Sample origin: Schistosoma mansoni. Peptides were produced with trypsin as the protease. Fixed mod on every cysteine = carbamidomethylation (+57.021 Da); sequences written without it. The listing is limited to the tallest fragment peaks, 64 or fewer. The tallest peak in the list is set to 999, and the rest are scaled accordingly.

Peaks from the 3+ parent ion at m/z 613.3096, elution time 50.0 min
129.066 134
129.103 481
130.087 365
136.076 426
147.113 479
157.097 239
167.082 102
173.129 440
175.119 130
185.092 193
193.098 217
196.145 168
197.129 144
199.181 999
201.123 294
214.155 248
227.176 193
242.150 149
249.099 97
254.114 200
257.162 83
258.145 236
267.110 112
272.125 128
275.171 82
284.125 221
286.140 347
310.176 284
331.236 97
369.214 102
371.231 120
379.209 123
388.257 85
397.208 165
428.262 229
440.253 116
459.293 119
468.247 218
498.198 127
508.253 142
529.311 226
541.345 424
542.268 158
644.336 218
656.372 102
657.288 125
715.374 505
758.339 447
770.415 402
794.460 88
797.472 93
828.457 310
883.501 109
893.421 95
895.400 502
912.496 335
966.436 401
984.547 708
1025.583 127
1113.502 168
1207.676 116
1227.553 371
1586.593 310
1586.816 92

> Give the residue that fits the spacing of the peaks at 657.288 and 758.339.
Observed difference: 101.051. Matching residue: threonine (T). Residue mass: 101.048.

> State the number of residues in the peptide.
Number of residues: 16.

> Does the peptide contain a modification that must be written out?
The answer is no.

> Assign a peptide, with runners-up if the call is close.
LIPSSINFAHTDTMYK (0.99)

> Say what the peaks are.
129.10 -> y1-H2O+ | 130.09 -> y1-NH3+ | 136.08 -> immonium Y | 147.11 -> y1+ | 199.18 -> a2+ | 227.18 -> b2+ | 254.11 -> int(PSS-H2O) | 272.13 -> int(PSS) | 310.18 -> y2+ | 542.27 -> y4+ | 657.29 -> y5+ | 758.34 -> y6+ | 895.40 -> y7+ | 966.44 -> y8+ | 1113.50 -> y9+ | 1227.55 -> y10+